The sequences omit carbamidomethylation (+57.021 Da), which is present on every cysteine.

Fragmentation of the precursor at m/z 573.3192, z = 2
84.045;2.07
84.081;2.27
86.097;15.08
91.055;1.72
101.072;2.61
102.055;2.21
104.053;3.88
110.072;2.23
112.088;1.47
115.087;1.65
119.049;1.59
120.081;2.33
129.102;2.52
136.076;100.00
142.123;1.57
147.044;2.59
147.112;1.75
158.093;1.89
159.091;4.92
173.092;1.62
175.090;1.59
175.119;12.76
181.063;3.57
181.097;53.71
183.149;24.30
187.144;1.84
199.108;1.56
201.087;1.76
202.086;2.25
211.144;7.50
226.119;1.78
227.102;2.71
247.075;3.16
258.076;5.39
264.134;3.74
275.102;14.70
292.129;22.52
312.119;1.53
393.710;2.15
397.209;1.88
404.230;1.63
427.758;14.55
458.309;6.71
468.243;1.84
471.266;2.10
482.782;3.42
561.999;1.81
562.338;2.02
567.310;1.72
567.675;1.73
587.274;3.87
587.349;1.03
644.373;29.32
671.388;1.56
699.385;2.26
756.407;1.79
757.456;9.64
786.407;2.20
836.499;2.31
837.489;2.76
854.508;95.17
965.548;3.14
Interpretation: YQPIGEAVLR [0.99]
Modifications: none | Mass error: -0.2 ppm | Bonds covered: 6 of 9 | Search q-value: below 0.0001 | Protein: Conserved domain protein (MXAN_0751, Q1DEA6) | Neutral mass: 1144.624 Da | Residues whose order the peaks leave open: Y1-Q2, A7-L9
Matched peaks:
84.045  imm(E-H2O)
86.097  imm(L/I)
101.072  imm(Q)
102.055  imm(E)
112.088  imm(R-NH3)
136.076  imm(Y)
158.093  y1-NH3+
173.092  internal-EA-CO
175.119  y1+
183.149  internal-PI-CO
201.087  internal-EA
211.144  internal-PI
226.119  internal-QP
264.134  a2+
275.102  b2-NH3+
292.129  b2+
397.209  internal-PIGE
427.758  y8++
458.309  y4+
468.243  internal-PIGEA
482.782  y9-H2O++
567.310  internal-PIGEAV
587.349  y5+
644.373  y6+
757.456  y7+
836.499  y8-H2O+
837.489  y8-NH3+
854.508  y8+
965.548  y9-NH3+

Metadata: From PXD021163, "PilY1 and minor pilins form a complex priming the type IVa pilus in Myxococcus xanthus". Sample species: Myxococcus xanthus DK 1622. Experimental condition: strain: DK1622 derivative. Protease: trypsin. Instrument for these spectra: Q Exactive.